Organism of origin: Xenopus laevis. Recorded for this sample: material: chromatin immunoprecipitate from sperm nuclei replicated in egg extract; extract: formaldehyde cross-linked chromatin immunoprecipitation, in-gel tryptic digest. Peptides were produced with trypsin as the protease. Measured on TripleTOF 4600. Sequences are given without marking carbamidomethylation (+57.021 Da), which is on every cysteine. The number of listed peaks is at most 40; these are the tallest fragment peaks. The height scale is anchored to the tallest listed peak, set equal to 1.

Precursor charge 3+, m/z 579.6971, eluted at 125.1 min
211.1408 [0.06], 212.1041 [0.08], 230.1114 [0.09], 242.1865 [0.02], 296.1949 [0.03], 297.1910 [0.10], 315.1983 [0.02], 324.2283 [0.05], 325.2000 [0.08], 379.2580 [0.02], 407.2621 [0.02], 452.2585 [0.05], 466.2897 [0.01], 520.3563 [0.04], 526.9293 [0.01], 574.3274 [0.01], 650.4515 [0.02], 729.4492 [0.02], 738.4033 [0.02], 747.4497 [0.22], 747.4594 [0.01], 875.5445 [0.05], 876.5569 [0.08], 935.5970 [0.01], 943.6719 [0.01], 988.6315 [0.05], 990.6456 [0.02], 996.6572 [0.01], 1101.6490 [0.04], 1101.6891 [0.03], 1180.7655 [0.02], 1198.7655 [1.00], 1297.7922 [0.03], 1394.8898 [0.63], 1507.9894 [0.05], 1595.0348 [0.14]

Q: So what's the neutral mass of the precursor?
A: 1736.069 Da, where the mass equals 3 times (m/z − 1.00728).

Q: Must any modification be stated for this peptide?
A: The answer is no.

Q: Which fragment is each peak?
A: {"y4": 452.2585, "y7 +PVV": 747.4497, "y8 +K": 875.5445, "y9 +I": 988.6315, "y11 +PL": 1198.7655, "y13 +PV": 1394.8898, "y14 +I": 1507.9894, "y15 +S": 1595.0348, "b3 +AAS": 230.1114, "b10": 990.6456, "y7-18": 729.4492, "y11-18": 1180.7655, "b3-18": 212.1041, "internal PVPLI": 520.3563}

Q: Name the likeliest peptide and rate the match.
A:
  AASIPVPLIKPVVFTGK [99%]

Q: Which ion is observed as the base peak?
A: m/z 1198.7655 is assigned as y11, that is, the last 11 residues (PLIKPVVFTGK), charge 1+.

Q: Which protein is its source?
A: Dihydrolipoamide acetyltransferase component of pyruvate dehydrogenase complex (XELAEV_18025465mg, A0A974D1Q3), residues 345 to 361 (not unique: other genes encoding it, 1).